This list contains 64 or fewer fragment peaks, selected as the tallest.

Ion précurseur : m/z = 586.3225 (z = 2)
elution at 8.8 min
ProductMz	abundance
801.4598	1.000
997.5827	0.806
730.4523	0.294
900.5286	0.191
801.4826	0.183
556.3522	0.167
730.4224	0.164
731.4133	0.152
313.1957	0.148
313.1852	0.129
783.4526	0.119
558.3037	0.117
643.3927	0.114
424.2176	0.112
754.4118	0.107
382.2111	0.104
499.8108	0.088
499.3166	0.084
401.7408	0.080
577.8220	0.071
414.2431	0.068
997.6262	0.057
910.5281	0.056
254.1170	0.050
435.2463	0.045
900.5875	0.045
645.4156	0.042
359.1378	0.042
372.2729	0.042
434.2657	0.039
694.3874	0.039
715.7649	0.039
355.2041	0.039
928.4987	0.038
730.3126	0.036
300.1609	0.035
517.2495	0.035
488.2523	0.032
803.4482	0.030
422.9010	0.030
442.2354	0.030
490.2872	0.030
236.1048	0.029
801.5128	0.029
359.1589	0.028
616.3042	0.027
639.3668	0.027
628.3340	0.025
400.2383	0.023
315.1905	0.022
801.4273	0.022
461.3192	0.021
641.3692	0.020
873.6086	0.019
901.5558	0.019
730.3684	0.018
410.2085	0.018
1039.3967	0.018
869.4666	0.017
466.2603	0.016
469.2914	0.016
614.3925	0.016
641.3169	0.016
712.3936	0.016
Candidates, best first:
  SSPVASSPSKPK (highly likely)
Modified residues: none; Molecular formula: C50H86N14O18; Precursor error: +5.1 ppm; Observed mass: 1170.630 Da; Order not shown by the fragments: P8-K10, P11-K12
Peak labels:
m/z 801.4598: y8
m/z 997.5827: y10
m/z 900.5286: y9
m/z 556.3522: y5
m/z 730.4224: y7
m/z 313.1957: y6-H2O++
m/z 783.4526: y8-H2O
m/z 643.3927: y6
m/z 577.8220: precursor-NH3++
m/z 414.2431: a5
m/z 254.1170: b3-H2O
m/z 355.2041: internal SPVA
m/z 928.4987: b10
m/z 442.2354: b5
m/z 490.2872: y10-H2O++
m/z 359.1589: internal SSPS
m/z 616.3042: b7

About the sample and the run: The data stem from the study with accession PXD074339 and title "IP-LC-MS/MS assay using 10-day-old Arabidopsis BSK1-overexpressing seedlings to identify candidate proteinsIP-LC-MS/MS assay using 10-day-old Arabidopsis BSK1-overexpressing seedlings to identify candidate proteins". The biological material was derived from Arabidopsis thaliana. Enzyme used for proteolysis: trypsin. Spectra were acquired by CID fragmentation; the instrument was timsTOF Pro.